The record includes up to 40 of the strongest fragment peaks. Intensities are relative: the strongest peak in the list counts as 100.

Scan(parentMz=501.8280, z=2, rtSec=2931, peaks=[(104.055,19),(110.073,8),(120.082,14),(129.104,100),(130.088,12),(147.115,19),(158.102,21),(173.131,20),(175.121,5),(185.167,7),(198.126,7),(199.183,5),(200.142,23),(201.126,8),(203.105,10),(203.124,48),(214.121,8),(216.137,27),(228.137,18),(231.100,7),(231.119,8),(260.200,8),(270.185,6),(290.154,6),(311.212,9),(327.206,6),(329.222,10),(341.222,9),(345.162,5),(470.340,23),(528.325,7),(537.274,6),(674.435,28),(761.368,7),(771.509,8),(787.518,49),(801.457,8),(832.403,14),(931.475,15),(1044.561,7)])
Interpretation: SKLGFPLLK, 0.99
Molecular formula: C49H83N11O11 | Theoretical neutral mass: 1001.6274 Da | Share of listed intensity explained: 49% | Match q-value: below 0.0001 | Precursor neutral mass: 1001.641 Da | Residues whose order the peaks leave open: S1-K2, G4-F5, P6-L7
Fragment assignments: 120.082 immonium F, 129.104 y1-H2O+, 130.088 y1-NH3+, 147.115 y1+, 198.126 b2-H2O+, 216.137 b2+, 260.200 y2+, 311.212 b3-H2O+, 329.222 b3+, 470.340 y4+, 674.435 y6+, 787.518 y7+
Looks chimeric with: MVNLIVASHGDFAK/3 at m/z 501.27, with 231.119 b2+, 345.162 b3+, 537.274 y5+, 761.368 y7+, 832.403 y8+, 931.475 y9+, 1044.561 y10+

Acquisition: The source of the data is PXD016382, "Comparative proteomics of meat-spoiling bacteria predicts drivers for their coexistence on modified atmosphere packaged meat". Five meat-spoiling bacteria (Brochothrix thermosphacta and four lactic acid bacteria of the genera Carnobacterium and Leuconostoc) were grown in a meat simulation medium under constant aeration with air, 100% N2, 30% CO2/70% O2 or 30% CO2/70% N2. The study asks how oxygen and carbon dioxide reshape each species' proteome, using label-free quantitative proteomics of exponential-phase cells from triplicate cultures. Experimental condition: material: bacterial cells; medium: meat simulation medium; time: exponential growth phase. Protease used: trypsin. Acquired on Q Exactive HF-X with HCD.